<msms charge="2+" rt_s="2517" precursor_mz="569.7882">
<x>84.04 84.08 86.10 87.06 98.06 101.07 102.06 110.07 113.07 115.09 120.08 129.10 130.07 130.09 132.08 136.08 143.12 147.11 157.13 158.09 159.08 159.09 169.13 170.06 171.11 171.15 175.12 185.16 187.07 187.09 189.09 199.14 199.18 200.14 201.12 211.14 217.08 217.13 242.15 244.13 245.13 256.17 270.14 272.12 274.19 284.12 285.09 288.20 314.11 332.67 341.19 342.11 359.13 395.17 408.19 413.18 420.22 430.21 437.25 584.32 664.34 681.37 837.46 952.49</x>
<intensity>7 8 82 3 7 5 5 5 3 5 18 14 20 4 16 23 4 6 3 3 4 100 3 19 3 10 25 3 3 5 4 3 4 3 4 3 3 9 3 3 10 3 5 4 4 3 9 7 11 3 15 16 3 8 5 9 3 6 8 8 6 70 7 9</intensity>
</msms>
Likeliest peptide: WN[+0.9840]GVPFYVR (confidence 0.99)
PTMs: deamidation on N2
Monoisotopic mass: 1137.5607 Da
Intensity explained: 51%
Backbone bonds with an ion: 8 of 8
From protein: Glucose-6-phosphate 1-dehydrogenase (zwf, B6ERV7)
Protein positions: 333-341
Order taken from the database: none
Annotation: 120.08 [immonium F] | 136.08 [immonium Y] | 158.09 [y1-NH3] | 159.09 [immonium W] | 175.12 [y1] | 217.13 [internal PF-CO] | 245.13 [internal PF] | 272.12 [internal N[+0.9840]GV] | 274.19 [y2] | 285.09 [b2-NH3] | 341.19 [y5²⁺] | 342.11 [b3-NH3] | 359.13 [b3] | 408.19 [internal PFY] | 420.22 [y3-NH3] | 437.25 [y3] | 584.32 [y4] | 681.37 [y5] | 837.46 [y7] | 952.49 [y8]

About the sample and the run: Sample: Aliivibrio salmonicida LFI1238. Sample details: strain: LFI1238; medium: minimal medium with 1% beta-chitin as sole carbon source; time: mid-exponential phase. The protease here was trypsin. Spectra from Q Exactive, fragmentation method HCD.